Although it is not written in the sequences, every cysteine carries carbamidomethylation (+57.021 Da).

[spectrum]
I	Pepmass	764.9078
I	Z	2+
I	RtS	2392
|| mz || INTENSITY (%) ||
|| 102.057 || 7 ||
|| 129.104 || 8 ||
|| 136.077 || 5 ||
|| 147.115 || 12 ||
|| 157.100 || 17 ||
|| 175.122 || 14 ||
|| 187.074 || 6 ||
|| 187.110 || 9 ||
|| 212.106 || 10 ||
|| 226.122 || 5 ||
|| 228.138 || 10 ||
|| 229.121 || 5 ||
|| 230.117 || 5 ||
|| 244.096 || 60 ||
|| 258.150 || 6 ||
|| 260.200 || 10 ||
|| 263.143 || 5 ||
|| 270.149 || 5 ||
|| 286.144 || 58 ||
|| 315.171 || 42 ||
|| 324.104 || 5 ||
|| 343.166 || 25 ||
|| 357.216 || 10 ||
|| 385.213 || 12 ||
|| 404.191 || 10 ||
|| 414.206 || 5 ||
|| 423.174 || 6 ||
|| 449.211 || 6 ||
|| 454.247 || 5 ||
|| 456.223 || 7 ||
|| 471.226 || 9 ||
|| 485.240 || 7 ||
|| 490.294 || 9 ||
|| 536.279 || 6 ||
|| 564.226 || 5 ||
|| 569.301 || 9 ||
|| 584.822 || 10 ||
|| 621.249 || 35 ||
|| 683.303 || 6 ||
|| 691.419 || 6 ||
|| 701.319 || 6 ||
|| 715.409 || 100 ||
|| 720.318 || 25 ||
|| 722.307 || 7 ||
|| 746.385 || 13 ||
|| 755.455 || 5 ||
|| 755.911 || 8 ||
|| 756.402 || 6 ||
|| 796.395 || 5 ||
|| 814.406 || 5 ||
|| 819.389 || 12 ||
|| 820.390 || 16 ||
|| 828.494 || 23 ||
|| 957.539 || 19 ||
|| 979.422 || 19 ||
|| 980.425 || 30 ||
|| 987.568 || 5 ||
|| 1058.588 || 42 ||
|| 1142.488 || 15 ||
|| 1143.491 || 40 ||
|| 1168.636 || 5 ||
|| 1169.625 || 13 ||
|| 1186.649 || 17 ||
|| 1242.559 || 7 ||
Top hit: AGDVQTEIPQTEIK
Confidence: 0.99
Mass error: +15.0 ppm
Neutral mass: 1527.801 Da
Peak assignments: immonium E 102.057, y1-H2O 129.104, y1 147.115, internal QT-H2O 212.106, internal PQ 226.122, internal VQ 228.138, internal QT 230.117, b3 244.096, y2 260.200, a4 315.171, b4 343.166, b5 471.226, y4 490.294, internal PQTEI 569.301, y10-H2O++ 584.822, b7-H2O 683.303, b7 701.319, y6 715.409, b8-H2O 796.395, b8 814.406, y7 828.494, y8 957.539, y9 1058.588, y10-H2O 1168.636, y10-NH3 1169.625, y10 1186.649
Likely interfering peptide: VGEVYCVVGCGGDR, charge 2, m/z 763.85; its peaks: b2 157.100, y1 175.122, b3 286.144, b4 385.213, y5 564.226, y6 621.249, y7 720.318, y8 819.389, y9 979.422, y10 1142.488

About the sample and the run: Experimental condition: material: bacterial cells; medium: meat simulation medium; time: exponential growth phase. Proteins were digested with trypsin. Instrument: Q Exactive HF-X; fragmentation: HCD.